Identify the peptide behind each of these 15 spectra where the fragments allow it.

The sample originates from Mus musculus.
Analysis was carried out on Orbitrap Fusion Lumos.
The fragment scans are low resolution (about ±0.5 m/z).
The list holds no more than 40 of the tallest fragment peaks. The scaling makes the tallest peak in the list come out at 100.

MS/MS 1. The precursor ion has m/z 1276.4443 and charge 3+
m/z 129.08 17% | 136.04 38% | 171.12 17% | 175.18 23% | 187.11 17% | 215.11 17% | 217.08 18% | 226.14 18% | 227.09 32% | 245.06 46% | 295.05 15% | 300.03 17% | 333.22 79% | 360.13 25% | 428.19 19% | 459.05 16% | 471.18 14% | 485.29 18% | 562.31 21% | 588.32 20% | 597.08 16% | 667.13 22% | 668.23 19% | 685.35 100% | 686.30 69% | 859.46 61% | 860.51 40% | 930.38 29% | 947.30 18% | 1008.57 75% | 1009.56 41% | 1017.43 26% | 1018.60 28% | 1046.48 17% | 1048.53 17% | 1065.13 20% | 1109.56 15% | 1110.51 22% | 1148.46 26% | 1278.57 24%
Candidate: unidentified

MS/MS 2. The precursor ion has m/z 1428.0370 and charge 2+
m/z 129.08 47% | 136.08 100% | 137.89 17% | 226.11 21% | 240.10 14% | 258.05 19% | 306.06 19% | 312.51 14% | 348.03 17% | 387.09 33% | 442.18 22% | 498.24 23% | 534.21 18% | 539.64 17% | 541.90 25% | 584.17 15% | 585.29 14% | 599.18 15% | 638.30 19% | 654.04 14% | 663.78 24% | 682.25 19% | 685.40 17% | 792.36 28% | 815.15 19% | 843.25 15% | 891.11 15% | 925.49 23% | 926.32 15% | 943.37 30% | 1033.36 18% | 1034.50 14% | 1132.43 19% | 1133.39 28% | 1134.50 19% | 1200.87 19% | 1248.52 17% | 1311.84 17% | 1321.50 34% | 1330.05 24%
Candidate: EEKES(ph)DDKPEIEDVGS(ph)DEEEEEK isolated at M+1
Assignment confidence: firm, 99%
Fragment matches: y4 (534.21), y6 (792.36), b3 (387.09), b15++ (891.11), y1-H2O (129.08), y2-H2O (258.05), y9-H3PO4 (1033.36), y10-H3PO4 (1132.43), b4-H2O (498.24), b7-H3PO4 (815.15), b8-H3PO4 (943.37), b16-H3PO4++ (925.49), y9-H3PO4 iso1 (1034.50)

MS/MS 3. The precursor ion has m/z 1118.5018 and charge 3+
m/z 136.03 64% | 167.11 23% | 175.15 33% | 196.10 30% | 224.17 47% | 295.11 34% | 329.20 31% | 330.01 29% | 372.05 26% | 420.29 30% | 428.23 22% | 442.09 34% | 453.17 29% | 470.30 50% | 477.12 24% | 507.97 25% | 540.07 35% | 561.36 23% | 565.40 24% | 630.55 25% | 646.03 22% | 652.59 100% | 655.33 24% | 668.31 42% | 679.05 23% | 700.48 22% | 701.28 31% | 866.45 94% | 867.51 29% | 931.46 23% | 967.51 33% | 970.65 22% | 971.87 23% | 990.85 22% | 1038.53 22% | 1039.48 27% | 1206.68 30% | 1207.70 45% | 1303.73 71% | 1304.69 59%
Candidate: no reliable match

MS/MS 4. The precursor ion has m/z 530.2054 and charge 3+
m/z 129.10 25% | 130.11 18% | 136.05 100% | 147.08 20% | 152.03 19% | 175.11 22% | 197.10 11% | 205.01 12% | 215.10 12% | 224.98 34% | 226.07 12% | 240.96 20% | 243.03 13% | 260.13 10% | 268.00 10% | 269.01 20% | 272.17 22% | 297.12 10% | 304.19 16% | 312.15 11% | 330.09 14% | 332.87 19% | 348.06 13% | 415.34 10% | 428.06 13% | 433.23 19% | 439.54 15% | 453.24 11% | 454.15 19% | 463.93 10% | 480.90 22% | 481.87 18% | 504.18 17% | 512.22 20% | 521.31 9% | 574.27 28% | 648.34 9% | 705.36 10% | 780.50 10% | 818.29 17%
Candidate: ELES(ph)SEEGGSAEER
Assignment confidence: tentative, 55%
Next best: ELESS(ph)EEGGSAEER, tentative, 45%
Fragment matches for the leading candidate: y1 (175.11), y2 (304.19), y3 (433.23), y4 (504.18), y6 (648.34), y7 (705.36), b2 (243.03), y5-NH3 (574.27), b2-H2O (224.98), a2 (215.10)

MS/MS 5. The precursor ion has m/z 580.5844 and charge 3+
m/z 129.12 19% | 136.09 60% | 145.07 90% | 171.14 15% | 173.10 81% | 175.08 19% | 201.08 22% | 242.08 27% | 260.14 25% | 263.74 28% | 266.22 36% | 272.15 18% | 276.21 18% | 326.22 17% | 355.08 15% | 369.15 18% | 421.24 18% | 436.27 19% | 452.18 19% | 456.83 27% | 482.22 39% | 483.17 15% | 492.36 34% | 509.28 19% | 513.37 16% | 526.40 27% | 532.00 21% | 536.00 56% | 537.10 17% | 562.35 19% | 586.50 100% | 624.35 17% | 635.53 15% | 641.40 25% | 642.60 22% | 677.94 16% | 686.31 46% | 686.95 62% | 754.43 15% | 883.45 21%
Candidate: no peptide assigned

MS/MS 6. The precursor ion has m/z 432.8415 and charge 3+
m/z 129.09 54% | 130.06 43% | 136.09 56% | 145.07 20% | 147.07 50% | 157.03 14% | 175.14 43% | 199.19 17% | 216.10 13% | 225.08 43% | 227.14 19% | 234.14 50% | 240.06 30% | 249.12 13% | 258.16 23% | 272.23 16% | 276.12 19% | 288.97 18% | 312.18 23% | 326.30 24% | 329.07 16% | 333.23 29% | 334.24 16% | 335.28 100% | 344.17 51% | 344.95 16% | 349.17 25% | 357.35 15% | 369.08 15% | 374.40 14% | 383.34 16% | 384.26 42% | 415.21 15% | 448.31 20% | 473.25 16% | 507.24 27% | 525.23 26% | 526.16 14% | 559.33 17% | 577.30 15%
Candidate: SHSGSS(ph)PEVDSK
Assignment confidence: tentative, 55%
Next best: SHSGS(ph)SPEVDSK, speculative, 35%; SHS(ph)GSSPEVDSK, speculative, 5%
Fragment matches for the leading candidate: y1 (147.07), y2 (234.14), y3 (349.17), y3++ (175.14), y4 (448.31), y5 (577.30), b2 (225.08), b4 (369.08), y1-H2O (129.09), y2-H2O (216.10), b6-H3PO4 (525.23), b3 or b6++ (312.18)

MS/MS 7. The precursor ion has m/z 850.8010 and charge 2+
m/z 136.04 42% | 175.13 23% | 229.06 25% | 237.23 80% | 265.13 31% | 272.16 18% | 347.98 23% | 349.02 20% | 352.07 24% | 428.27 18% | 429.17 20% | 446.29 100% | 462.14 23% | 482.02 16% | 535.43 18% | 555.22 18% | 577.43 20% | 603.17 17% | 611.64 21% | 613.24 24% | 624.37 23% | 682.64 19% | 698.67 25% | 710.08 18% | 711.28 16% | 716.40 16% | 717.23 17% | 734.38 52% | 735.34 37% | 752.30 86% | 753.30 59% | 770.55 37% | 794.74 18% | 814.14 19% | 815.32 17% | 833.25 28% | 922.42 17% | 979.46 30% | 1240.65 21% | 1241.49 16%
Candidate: no reliable match

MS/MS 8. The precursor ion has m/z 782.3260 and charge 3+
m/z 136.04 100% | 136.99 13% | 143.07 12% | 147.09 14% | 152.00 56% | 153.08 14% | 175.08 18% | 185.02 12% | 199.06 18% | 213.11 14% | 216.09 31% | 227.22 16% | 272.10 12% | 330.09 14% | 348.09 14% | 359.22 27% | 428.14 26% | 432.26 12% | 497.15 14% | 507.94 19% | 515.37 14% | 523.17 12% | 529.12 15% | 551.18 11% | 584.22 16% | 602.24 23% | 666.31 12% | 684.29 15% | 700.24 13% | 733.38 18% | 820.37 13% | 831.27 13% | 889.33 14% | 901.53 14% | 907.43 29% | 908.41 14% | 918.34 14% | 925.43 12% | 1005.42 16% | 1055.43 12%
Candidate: unknown

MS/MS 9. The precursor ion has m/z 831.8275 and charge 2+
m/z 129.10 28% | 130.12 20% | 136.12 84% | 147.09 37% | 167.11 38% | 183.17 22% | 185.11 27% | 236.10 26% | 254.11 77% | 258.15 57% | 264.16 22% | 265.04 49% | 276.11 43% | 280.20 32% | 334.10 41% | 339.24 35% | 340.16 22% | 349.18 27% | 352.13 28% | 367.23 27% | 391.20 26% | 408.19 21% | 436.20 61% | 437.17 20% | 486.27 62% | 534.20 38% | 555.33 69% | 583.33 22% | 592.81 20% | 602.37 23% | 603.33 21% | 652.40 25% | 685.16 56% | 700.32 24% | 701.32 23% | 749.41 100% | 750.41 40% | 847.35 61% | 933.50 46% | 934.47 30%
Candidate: S(ph)PSLS(ph)PSPPS(ph)PIEK
Assignment confidence: fair, 80%
Next best: SPS(ph)LS(ph)PSPPS(ph)PIEK, speculative, 15%
Fragment matches for the leading candidate: y1 (147.09), y2 (276.11), y4 (486.27), y7 (847.35), b2 (265.04), b3 (352.13), y1-H2O (129.10), y5-H3PO4 (555.33), y6-H3PO4 (652.40), y7-H3PO4 (749.41), y9-H3PO4 (933.50), b2-H3PO4 (167.11), b3-H3PO4 (254.11), b3-H2O (334.10), b4-H3PO4 (367.23), b5-H3PO4 (534.20)

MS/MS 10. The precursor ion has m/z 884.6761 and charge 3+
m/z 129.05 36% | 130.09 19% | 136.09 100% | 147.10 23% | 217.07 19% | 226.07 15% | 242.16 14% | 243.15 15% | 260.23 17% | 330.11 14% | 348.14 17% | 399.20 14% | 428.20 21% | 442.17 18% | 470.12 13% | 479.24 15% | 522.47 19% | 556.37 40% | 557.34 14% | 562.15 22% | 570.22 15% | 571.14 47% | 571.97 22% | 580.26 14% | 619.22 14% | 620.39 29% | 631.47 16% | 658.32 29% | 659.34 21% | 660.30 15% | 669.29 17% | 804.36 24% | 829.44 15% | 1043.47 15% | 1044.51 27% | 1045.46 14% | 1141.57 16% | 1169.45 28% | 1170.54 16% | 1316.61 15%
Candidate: no peptide assigned

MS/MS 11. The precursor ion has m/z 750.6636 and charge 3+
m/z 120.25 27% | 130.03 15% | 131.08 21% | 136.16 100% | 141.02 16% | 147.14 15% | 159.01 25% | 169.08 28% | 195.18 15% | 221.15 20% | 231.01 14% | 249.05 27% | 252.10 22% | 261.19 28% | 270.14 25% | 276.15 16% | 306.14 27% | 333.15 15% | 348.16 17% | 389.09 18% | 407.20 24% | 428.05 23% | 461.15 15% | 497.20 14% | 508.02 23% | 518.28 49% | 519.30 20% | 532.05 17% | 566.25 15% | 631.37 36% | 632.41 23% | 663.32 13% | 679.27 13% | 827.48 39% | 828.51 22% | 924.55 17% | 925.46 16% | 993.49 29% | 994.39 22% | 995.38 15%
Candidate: SAFT(ph)PATATGSSPS(ph)PVLGQGEK
Assignment confidence: speculative, 25%
Next best: SAFTPAT(ph)ATGSSPS(ph)PVLGQGEK, speculative, 25%; SAFTPATATGSS(ph)PS(ph)PVLGQGEK, speculative, 15%; SAFTPATATGS(ph)SPS(ph)PVLGQGEK, speculative, 15%
Fragment matches for the leading candidate: y1 (147.14), y2 (276.15), y3 (333.15), y4 (461.15), y5 (518.28), y6 (631.37), y8 (827.48), b2 (159.01), b3 (306.14), y10-H3PO4 (993.49), b2-H2O (141.02), b5-H2O (566.25), a2 (131.08), b14-H3PO4++ or y14-H3PO4++ (663.32), immonium F (120.25), y5 iso1 (519.30), y8 iso1 (828.51)

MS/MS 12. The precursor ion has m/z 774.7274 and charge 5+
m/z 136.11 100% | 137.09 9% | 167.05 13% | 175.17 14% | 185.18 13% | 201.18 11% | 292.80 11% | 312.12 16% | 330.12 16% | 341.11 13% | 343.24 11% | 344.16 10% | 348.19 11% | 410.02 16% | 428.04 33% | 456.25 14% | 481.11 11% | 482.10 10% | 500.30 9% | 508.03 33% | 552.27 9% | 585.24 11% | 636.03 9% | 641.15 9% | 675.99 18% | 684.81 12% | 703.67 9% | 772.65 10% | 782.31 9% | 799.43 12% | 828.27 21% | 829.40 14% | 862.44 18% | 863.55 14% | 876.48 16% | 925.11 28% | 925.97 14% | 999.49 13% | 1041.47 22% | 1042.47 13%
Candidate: not identified

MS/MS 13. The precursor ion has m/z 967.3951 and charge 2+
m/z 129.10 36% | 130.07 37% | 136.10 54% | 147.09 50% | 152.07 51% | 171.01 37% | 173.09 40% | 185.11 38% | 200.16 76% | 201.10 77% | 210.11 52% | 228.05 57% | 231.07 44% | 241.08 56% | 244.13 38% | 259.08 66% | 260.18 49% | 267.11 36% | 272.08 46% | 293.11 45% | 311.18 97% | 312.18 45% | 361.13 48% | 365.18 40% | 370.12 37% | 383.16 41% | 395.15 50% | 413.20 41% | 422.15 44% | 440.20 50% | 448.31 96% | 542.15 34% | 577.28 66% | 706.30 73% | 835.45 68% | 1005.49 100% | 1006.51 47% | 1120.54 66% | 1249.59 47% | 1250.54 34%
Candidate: GS(ph)TTEEEDGLEEESTLK
Assignment confidence: tentative, 40%
Next best: GSTT(ph)EEEDGLEEESTLK, speculative, 30%; GST(ph)TEEEDGLEEESTLK, speculative, 30%
Fragment matches for the leading candidate: y1 (147.09), y2 (260.18), y3 (361.13), y4 (448.31), y5 (577.28), y6 (706.30), y7 (835.45), y9 (1005.49), y10 (1120.54), y11 (1249.59), y1-H2O (129.10), b3-H3PO4 (228.05), y9 iso1 (1006.51), y11 iso1 (1250.54)

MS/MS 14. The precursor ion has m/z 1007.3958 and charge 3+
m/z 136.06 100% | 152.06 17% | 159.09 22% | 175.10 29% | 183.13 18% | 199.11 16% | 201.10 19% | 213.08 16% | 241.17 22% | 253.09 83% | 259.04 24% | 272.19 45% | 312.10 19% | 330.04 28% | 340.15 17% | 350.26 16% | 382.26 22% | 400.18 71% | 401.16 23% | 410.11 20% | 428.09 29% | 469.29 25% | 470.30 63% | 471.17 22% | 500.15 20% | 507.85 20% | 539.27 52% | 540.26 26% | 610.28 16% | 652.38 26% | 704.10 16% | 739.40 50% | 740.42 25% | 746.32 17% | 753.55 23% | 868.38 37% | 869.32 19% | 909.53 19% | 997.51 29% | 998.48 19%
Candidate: no peptide assigned

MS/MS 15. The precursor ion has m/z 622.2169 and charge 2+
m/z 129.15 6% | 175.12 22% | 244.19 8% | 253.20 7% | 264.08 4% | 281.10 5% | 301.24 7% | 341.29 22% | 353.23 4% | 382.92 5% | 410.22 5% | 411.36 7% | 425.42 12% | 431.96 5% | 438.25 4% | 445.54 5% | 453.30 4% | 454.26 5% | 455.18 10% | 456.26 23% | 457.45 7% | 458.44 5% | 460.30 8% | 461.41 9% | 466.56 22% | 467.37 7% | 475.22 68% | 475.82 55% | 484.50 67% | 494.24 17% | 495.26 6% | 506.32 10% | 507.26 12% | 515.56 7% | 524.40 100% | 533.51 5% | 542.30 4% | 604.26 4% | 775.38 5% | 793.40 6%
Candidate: unidentified